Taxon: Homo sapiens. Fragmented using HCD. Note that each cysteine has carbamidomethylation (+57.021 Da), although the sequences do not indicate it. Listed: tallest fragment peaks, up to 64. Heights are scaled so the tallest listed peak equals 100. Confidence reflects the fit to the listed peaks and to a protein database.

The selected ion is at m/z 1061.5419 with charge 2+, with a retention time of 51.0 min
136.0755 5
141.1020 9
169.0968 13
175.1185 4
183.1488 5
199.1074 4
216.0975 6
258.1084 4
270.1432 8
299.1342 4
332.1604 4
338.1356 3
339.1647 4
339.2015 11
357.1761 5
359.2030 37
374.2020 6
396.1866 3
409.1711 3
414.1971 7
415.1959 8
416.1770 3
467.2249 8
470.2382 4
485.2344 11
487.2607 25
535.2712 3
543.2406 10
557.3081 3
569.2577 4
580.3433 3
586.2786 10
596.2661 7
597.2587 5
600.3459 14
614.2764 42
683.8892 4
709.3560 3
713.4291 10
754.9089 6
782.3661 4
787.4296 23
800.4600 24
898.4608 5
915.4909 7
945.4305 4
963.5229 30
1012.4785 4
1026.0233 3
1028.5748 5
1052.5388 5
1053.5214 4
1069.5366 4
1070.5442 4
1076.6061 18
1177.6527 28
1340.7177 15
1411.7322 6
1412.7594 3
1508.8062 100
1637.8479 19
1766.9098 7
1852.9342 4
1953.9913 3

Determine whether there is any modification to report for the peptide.
No modification to report.

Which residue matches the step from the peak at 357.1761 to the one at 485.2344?
Difference 128.0583, in line with glutamine (Q) (residue mass 128.0586).

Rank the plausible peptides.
{"APTSQEPAYTLYSLIQPSR": 0.99}

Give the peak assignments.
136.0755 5 imm. Y
141.1020 9 a2
169.0968 13 b2
175.1185 4 y1
183.1488 5 n/a
199.1074 4 internal PT
216.0975 6 internal SQ
258.1084 4 internal QE
270.1432 8 b3
299.1342 4 n/a
332.1604 4 internal PAY
338.1356 3 n/a
339.1647 4 b4-H2O
339.2015 11 internal IQP
357.1761 5 b4
359.2030 37 y3
374.2020 6 n/a
396.1866 3 n/a
409.1711 3 n/a
414.1971 7 internal PTSQ
415.1959 8 n/a
416.1770 3 n/a
467.2249 8 b5-H2O
470.2382 4 y4-NH3
485.2344 11 b5
487.2607 25 y4
535.2712 3 n/a
543.2406 10 internal PTSQE
557.3081 3 n/a
569.2577 4 n/a
580.3433 3 n/a
586.2786 10 a6
596.2661 7 b6-H2O
597.2587 5 n/a
600.3459 14 y5
614.2764 42 b6
683.8892 4 n/a
709.3560 3 internal PAYTLY
713.4291 10 y6
754.9089 6 y13 2+
782.3661 4 b8
787.4296 23 n/a
800.4600 24 y7
898.4608 5 n/a
915.4909 7 n/a
945.4305 4 b9
963.5229 30 y8
1012.4785 4 n/a
1026.0233 3 y18 2+
1028.5748 5 n/a
1052.5388 5 precursor-H2O 2+
1053.5214 4 n/a
1069.5366 4 n/a
1070.5442 4 n/a
1076.6061 18 y9
1177.6527 28 y10
1340.7177 15 y11
1411.7322 6 n/a
1412.7594 3 n/a
1508.8062 100 y13
1637.8479 19 y14
1766.9098 7 n/a
1852.9342 4 y16
1953.9913 3 y17